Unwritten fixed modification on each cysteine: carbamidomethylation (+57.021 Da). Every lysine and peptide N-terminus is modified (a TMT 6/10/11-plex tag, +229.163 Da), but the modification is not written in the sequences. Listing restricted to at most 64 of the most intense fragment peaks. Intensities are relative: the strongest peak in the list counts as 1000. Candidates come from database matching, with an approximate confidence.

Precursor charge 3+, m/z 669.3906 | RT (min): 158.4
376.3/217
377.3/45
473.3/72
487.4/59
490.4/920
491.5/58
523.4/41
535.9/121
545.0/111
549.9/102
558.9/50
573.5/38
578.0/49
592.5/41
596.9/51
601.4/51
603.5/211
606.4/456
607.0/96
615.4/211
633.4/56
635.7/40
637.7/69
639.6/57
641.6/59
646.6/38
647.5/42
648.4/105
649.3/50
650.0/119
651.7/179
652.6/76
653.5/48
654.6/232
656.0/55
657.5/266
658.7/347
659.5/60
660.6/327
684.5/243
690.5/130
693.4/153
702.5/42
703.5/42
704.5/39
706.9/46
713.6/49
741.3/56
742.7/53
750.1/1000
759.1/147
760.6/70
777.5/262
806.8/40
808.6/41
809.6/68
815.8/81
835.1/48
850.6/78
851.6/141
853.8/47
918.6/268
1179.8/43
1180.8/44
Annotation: {"376.3": "y_1 +K", "490.4": "y_2 +N", "603.5": "y_3 +I", "690.5": "y_4 +S", "777.5": "y_5 +S", "545.0": "y_8^2 +PTI", "918.6": "b_6", "558.9": "b_8^2 +PT", "615.4": "b_9^2 +I", "658.7": "b_10^2 +S", "702.5": "b_11^2 +S", "759.1": "b_12^2 +I", "473.3": "y_2-NH3", "535.9": "y_8-H2O^2", "549.9": "b_8-H2O^2", "606.4": "b_9-H2O^2", "650.0": "b_10-H2O^2", "693.4": "b_11-H2O^2", "750.1": "b_12-H2O^2", "377.3": "y_1 iso1", "491.5": "y_2 iso1"}
Hits:
- VDLTPYPTISSINK 0.99
Modified residues: only the fixed ones
Molecular formula: C86[13C]8H154N18[15N]2O27
Precursor mass error: -0.1 ppm
Cleavages seen: 7 of 13
Source protein: Maleylacetoacetate isomerase (GSTZ1, O43708)
Residues: 178-191
Organism: Homo sapiens
Precursor neutral mass: 2005.150 Da

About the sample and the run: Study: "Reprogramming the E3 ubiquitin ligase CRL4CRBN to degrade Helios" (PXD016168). Sample species: Homo sapiens. Sample details: run type: fraction series; strain: Jurkat; material: cells; health: T-cell acute lymphoblastic leukemia cell line; time: 4 hours; tmt channels: vehicle (DMSO) x3, ALV1 1 µM, ALV2 1 µM; fraction: 18. Digestion: trypsin. Acquisition: CID on Orbitrap Fusion Lumos. Fragment masses are of low resolution, good to about 0.5 m/z.